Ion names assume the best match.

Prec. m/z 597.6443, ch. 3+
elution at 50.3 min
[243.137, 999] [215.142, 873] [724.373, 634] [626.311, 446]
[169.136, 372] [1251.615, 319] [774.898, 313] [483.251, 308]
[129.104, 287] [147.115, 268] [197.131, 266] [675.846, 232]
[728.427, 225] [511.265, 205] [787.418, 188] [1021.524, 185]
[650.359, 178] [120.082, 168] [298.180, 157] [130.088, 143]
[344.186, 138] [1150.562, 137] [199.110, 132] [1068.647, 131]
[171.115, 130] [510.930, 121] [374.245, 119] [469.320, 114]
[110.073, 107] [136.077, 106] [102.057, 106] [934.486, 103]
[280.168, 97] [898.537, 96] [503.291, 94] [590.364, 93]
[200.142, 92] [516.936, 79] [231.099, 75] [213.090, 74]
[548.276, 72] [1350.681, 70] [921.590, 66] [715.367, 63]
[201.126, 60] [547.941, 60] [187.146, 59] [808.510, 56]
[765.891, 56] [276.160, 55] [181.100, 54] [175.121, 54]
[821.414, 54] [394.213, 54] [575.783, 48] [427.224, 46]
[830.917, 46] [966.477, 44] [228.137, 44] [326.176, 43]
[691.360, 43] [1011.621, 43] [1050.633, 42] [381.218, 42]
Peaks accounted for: {"147.115": "y1 +K", "374.245": "y4 +GGI", "503.291": "y5 +E", "650.359": "y6 +F", "787.418": "y7 +H", "394.213": "y7++", "934.486": "y8 +F", "1021.524": "y9 +S", "511.265": "y9++", "1150.562": "y10 +E", "575.783": "y10++", "1251.615": "y11 +T", "626.311": "y11++", "1350.681": "y12 +V", "675.846": "y12++", "724.373": "y13++ +P", "483.251": "y13+++", "774.898": "y14++ +T", "516.936": "y14+++", "243.137": "b2 +LE", "344.186": "b3 +T", "129.104": "y1-H2O", "130.088": "y1-NH3", "715.367": "y13-H2O++", "765.891": "y14-H2O++", "326.176": "b3-H2O", "215.142": "a2", "169.136": "int. PV-CO", "171.115": "int. GI", "181.100": "int. TP-H2O", "197.131": "int. PV", "199.110": "int. TP", "201.126": "int. VT", "213.090": "int. ET-H2O", "228.137": "int. GGI", "231.099": "int. ET", "280.168": "int. TPV-H2O", "298.180": "int. TPV", "427.224": "int. ETPV", "102.057": "imm(E)", "110.073": "imm(H)", "120.082": "imm(F)"}
Sequences that fit:
1) LETPVTESFHFEGGIK (prob. 99%)
Modifications: none | Formula: C82H123N19O26 | Protein's organism: Leuconostoc gelidum

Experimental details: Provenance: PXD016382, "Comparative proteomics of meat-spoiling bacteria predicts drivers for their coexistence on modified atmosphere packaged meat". Recorded for this sample: material: bacterial cells; medium: meat simulation medium; time: exponential growth phase. The digest was prepared with trypsin. These are HCD spectra acquired on Q Exactive HF-X.